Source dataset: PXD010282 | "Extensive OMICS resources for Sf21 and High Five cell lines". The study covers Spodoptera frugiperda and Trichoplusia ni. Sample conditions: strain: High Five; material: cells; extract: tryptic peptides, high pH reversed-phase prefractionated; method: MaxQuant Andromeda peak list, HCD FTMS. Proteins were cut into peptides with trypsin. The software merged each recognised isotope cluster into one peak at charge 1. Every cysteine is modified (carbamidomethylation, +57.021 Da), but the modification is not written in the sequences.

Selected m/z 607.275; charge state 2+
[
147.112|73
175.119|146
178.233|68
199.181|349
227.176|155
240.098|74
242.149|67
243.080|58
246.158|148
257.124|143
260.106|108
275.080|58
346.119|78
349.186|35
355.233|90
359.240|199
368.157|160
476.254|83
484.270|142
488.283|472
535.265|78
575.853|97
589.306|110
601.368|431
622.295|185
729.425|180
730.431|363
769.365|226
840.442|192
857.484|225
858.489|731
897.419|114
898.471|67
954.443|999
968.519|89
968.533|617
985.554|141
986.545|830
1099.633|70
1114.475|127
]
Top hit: VCGGAFSWSSR
Chance of being right: 0.99
Also possible: none
Mods: only the fixed ones
Theoretical neutral mass: 1212.5346 Da
Share of listed intensity explained: 25%
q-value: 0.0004
Precursor neutral mass: 1212.535 Da
Annotation: 175.12 y1, 349.19 y3, 535.27 y4, 622.30 y5, 769.37 y6, 897.42 y8, 954.44 y9, 1114.48 y10, 260.11 b2, 275.08 internal CGG, 346.12 internal CGGA